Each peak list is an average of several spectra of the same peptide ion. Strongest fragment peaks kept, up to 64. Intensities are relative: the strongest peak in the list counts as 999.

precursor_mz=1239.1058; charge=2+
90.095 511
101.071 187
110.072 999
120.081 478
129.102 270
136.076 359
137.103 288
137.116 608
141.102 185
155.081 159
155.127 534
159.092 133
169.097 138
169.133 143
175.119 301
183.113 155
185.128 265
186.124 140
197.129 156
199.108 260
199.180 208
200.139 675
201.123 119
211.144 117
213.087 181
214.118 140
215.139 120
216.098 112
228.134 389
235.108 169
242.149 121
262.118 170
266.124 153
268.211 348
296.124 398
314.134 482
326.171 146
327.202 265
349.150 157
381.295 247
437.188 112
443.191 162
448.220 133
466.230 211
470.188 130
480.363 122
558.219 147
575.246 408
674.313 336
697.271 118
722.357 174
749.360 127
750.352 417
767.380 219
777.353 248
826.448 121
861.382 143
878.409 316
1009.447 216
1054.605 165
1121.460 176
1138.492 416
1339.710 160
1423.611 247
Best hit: NIVDGNHQMEPGMPESFNVLLK(+8)
Confidence in the match: 0.99
Molecular formula: C101[13C]6H169N27[15N]2O34S2; Matched intensity: 58%; Bonds covered: 11 of 21; Protein: DNA-directed RNA polymerase subunit beta (rpoB, P0A8V2); Organism: Escherichia coli; Residues the ladder does not order: N1-I2, D4-H7, P11-M13, P14-N18
What each peak is: 155.127 -> y1 +K(+8), 268.211 -> y2 +L, 381.295 -> y3 +L, 480.363 -> y4 +V, 1054.605 -> y9, 1339.710 -> y12 +PGM, 228.134 -> b2 +NI, 327.202 -> b3 +V, 750.352 -> b7, 878.409 -> b8 +Q, 1009.447 -> b9 +M, 1138.492 -> b10 +E, 1423.611 -> b13 +PGM, 137.116 -> y1-H2O, 861.382 -> b8-NH3, 1121.460 -> b10-NH3, 200.139 -> a2, 722.357 -> a7, 296.124 -> int(PES-H2O), 314.134 -> int(PES), 349.150 -> int(SFN), 437.188 -> int(GNHQ), 448.220 -> int(SFNV), 575.246 -> int(PESFN), 674.313 -> int(PESFNV), 101.071 -> Q immonium, 110.072 -> H immonium, 120.081 -> F immonium

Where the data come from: The sample was prepared from Escherichia coli. For these spectra the fragmentation method was HCD.